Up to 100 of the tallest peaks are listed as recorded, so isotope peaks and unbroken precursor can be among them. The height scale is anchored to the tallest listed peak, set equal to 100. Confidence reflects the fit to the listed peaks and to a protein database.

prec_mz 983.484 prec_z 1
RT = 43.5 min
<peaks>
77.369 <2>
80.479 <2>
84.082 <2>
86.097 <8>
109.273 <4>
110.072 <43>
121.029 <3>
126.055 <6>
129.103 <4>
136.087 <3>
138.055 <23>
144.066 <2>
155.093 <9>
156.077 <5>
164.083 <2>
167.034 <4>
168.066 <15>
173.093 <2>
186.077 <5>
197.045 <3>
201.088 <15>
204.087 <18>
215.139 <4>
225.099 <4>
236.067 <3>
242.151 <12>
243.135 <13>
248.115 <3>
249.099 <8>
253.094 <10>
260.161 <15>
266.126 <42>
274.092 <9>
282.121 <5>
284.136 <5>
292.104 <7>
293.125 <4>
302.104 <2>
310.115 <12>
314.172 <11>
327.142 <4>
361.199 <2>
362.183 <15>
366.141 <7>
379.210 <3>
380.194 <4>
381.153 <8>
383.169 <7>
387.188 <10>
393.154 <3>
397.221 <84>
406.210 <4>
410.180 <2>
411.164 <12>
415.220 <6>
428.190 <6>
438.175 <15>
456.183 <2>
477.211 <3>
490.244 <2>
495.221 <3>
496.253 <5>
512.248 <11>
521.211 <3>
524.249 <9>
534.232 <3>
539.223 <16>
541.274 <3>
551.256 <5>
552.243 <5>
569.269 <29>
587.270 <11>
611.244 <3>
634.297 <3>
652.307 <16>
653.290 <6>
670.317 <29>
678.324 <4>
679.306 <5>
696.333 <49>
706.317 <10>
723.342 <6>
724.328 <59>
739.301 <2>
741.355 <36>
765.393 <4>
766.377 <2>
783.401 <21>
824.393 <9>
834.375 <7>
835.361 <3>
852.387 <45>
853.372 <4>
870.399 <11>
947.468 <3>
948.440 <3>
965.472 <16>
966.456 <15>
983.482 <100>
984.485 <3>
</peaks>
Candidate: AELTGDHQL [confident, 99%]
Mods: none
Elemental formula: C41H66N12O16
Theoretical neutral mass: 982.4720 Da
Share of listed intensity explained: 70%
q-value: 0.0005
Observed mass: 982.477 Da
Peak annotations:
- 86.097: imm. L/I
- 110.072: imm. H
- 173.093: a2
- 201.088: b2
- 215.139: int LT
- 225.099: int DH-CO
- 242.151: y2-H2O
- 243.135: int EL
- 253.094: int DH
- 260.161: y2
- 266.126: int HQ
- 310.115: int GDH
- 314.172: b3
- 379.210: y3-H2O
- 381.153: int DHQ
- 387.188: int LTGD
- 397.221: y3
- 411.164: int TGDH
- 415.220: b4
- 438.175: int GDHQ
- 495.221: y4-NH3
- 512.248: y4
- 551.256: y5-H2O
- 552.243: y5-NH3
- 569.269: y5
- 587.270: b6
- 652.307: y6-H2O
- 653.290: y6-NH3
- 670.317: y6
- 696.333: a7
- 706.317: b7-H2O
- 724.328: b7
- 765.393: y7-H2O
- 766.377: y7-NH3
- 783.401: y7
- 824.393: a8
- 834.375: b8-H2O
- 835.361: b8-NH3
- 852.387: b8
- 965.472: parent-H2O
- 966.456: parent-NH3
- 983.482: parent
- 984.485: parent+i

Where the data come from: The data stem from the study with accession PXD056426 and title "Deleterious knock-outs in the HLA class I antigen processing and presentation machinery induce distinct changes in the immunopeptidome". The sample was prepared from Homo sapiens. Experimental condition: strain: HAP1; material: cultured cells; extract: HLA class I immunopeptides (W6/32 immunoprecipitation). Digestion enzyme: none used. The instrument was Q Exactive HF, and the fragmentation method was HCD.